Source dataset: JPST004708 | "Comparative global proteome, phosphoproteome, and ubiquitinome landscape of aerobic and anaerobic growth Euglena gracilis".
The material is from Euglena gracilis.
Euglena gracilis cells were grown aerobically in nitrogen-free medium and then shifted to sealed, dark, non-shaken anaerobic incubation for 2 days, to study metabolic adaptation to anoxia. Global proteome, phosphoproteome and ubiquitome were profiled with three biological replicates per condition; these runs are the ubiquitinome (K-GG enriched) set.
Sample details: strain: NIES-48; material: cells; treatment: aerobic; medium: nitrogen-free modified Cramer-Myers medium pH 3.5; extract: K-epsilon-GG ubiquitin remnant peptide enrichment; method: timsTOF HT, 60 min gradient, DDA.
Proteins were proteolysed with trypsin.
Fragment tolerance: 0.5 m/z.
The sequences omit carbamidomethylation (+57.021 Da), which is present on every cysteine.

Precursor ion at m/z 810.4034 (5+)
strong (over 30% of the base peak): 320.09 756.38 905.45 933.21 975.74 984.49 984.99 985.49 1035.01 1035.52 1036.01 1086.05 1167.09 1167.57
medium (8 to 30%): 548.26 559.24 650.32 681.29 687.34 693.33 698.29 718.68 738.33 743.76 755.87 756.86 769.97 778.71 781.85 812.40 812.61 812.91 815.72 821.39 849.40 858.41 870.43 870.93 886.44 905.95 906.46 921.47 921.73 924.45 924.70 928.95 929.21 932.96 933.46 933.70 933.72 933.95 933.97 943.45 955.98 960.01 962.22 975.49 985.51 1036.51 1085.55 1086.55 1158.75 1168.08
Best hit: GFDPWGFAKPEELLQYTTGTADITLSKNKDEEYVGK
Certainty: 90%
Alternatives: none found
PTMs: none | Molecular formula: C184H275N43O60 | Calculated mass: 4046.9789 Da | Bonds covered: 8 of 35 | Protein match: Chloroplast light-harvesting protein CP29 Lhcb4 (A4QPH7) | Position in protein: 59-94 | Precursor neutral mass: 4046.981 Da | Residues the ladder does not order: G1-D3, P4-E12, L13-Q15, G19-T20, A21-D22, I23-K36
Peaks accounted for:
320.09 b3
681.29 b12^2+
812.61 y14^2+
821.39 y7-18 or y22^3+
858.41 b15^2+
905.45 y16^2+
984.49 y18^2+
1035.01 y19^2+
1086.05 y20^2+
1167.09 y21^2+